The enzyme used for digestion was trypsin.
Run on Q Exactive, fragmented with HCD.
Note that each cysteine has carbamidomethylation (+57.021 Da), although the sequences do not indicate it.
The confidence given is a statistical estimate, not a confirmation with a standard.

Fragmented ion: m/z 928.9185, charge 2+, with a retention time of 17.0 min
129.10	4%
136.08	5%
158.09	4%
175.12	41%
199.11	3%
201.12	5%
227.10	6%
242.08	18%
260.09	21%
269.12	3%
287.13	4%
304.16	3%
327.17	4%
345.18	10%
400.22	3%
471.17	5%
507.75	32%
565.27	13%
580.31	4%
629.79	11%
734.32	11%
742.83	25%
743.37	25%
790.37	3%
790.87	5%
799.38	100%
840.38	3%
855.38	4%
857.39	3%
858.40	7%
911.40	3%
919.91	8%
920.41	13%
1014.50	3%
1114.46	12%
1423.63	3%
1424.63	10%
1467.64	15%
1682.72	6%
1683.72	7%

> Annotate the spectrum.
175.12 y1 +R, 304.16 y2 +E, 580.31 y4 +YL, 743.37 y5 +Y, 858.40 y6 +D, 1014.50 y7 +R, 507.75 y7++, 565.27 y8++ +D, 629.79 y9++ +E, 742.83 y11++ +PE, 799.38 y12++ +I, 260.09 b3 +GSD, 1114.46 b10, 1682.72 b14, 158.09 y1-NH3, 287.13 y2-NH3, 400.22 y3-NH3, 840.38 y6-H2O, 1467.64 y11-NH3, 734.32 y11-NH3++, 790.37 y12-H2O++, 790.87 y12-NH3++, 242.08 b3-H2O, 919.91 parent-H2O++, 199.11 int(PE-CO), 227.10 int(PE), 471.17 int(PEED), 136.08 Y immonium, 920.41 parent-H2O++ 13C, 1683.72 b14 13C

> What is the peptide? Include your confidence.
#1 GSDIPEEDRDYYLER - 99%